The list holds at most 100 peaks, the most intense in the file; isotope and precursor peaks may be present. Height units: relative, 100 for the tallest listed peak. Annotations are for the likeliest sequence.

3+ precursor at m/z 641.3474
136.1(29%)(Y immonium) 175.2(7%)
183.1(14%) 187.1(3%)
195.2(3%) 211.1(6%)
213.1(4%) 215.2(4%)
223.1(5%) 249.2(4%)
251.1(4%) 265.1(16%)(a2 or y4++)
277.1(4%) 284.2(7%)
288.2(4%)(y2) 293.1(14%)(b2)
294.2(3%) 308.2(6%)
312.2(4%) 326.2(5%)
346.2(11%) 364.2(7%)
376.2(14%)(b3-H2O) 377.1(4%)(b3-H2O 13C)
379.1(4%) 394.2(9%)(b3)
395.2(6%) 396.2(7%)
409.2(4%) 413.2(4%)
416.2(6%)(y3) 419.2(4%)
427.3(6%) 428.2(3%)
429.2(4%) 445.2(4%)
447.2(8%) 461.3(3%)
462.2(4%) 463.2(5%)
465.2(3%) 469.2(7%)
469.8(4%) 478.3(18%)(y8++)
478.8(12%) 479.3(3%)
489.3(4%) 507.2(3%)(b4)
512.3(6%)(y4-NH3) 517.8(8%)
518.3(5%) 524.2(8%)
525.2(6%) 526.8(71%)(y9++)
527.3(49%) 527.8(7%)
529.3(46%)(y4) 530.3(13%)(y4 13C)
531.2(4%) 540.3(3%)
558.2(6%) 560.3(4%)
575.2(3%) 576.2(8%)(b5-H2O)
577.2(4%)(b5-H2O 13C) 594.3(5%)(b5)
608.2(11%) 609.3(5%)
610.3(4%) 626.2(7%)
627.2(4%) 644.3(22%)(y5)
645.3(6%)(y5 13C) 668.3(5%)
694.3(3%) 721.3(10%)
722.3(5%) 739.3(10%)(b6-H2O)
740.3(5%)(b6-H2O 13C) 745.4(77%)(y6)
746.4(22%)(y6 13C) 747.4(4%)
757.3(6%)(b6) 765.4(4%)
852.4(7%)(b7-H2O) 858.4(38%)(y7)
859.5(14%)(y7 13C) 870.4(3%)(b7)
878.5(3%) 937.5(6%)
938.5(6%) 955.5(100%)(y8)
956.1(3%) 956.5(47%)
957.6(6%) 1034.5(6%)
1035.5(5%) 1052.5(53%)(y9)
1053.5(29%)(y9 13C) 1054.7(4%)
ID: YETLSYLPPLTDLQIR (99%)
PTMs: none; Elemental formula: C89H140N20O27; Precursor error: +0.4 ppm; Explained intensity: 60%; Bond coverage: 13 of 15; Taxon: Trichodesmium erythraeum; Precursor neutral mass: 1921.020 Da; Order not shown by the fragments: Y1-E2, I15-R16

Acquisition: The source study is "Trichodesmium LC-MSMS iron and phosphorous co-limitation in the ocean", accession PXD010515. This sample is of Trichodesmium erythraeum IMS101 origin. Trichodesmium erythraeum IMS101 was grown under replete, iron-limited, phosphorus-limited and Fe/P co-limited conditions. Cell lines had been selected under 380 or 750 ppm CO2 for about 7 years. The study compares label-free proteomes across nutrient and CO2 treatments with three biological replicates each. Experimental condition: strain: IMS101. Proteins were digested with trypsin. Measurements were performed with Orbitrap Fusion as the instrument. Fragment tolerance: 0.5 m/z.